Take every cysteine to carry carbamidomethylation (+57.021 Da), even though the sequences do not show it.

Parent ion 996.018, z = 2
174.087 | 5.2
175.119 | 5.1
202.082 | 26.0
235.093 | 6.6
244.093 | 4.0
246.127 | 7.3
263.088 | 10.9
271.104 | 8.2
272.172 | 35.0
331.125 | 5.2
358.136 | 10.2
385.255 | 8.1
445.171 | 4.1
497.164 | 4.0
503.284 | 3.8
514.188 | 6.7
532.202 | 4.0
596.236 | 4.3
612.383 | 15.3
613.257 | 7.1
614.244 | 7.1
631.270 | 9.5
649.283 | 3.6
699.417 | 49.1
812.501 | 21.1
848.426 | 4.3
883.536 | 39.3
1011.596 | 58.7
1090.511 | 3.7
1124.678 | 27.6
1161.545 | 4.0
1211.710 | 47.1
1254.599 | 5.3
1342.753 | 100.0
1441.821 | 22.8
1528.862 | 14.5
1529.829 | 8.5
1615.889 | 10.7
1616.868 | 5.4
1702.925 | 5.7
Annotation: y1 +R 175.119, y2 +P 272.172, y3 +L 385.255, y5 +IN 612.383, y6 +S 699.417, y7 +L 812.501, y8 +A 883.536, y9 +Q 1011.596, y10 +L 1124.678, y11 +S 1211.710, y12 +M 1342.753, y13 +V 1441.821, y14 +S 1528.862, y15 +S 1615.889, y16 +S 1702.925, b2 +NS 202.082, b7 649.283, b3-H2O 271.104, b4-H2O 358.136, b5-H2O 445.171, b6-H2O 532.202, b7-H2O 631.270, a2 174.087
Assignment: NSSSSSVMSLQALSINLPR
Estimated probability: 0.99
Modified residues: none | Formula: C82H143N25O30S | Calculated monoisotopic mass: 1990.0153 Da | Explained intensity: 84% | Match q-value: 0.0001 | Source protein: Putative anaerobic ribonucleoside-triphosphate reductase (NVIE_020280, A0A060HM85) | Protein positions: 452-470

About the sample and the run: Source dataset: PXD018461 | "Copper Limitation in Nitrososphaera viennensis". Sample species: Nitrososphaera viennensis EN76. Biomass filtered, bead-beating lysis, TRIzol protein extraction, methanol/acetone wash, in-solution Lys-C/trypsin digestion, desalting; 0.5 µg peptides on EASY-Spray C18, label-free DDA HCD on Q Exactive Plus. The sample: strain: EN76; material: cells; treatment: copper limitation (TETA chelator); time: 13 days; extract: TRIzol protein extract. Proteolysis: trypsin. Mass spectrometer used: Q Exactive Plus. The software merged each recognised isotope cluster into one peak at charge 1.